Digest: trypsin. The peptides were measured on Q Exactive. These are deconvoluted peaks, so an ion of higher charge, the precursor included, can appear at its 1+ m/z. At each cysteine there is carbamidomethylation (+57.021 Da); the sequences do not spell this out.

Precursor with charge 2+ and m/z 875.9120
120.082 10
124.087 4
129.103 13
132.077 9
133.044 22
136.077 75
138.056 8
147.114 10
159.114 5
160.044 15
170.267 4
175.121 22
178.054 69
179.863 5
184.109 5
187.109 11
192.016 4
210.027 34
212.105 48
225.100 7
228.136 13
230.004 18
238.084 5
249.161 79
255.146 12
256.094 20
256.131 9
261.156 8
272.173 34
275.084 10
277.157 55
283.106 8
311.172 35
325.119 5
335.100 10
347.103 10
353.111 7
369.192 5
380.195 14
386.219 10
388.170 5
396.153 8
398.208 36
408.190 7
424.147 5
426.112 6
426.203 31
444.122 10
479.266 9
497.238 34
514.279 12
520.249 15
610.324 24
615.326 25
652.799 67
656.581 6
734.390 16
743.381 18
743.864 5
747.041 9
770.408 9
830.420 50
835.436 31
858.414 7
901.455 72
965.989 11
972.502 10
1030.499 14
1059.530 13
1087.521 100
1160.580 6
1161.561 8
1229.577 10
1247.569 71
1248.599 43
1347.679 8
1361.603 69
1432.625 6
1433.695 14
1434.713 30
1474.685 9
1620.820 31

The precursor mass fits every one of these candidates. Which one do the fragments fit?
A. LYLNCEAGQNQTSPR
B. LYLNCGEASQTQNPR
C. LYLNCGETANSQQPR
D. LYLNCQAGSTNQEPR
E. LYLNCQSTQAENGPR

Best fit: B
Matched b and y ions by option: 7 for A, 13 for B, 9 for C, 6 for D and 6 for E.

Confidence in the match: near certain, 99%
What each peak is: C(cam) immonium = 133.044, Y immonium = 136.077, y1 = 175.121, int(NP-CO) = 184.109, int(NP) = 212.105, int(LN) = 228.136, a2 = 249.161, y2-NH3 = 255.146, y2 = 272.173, int(NC) = 275.084, b2 = 277.157, int(CGE) = 347.103, y3-NH3 = 369.192, y3 = 386.219, int(LNC) = 388.170, y4 = 514.279, y5 = 615.326, y6 = 743.381, y7 = 830.420, y8 = 901.455, y9 = 1030.499, y10 = 1087.521, y12 = 1361.603, y13 = 1474.685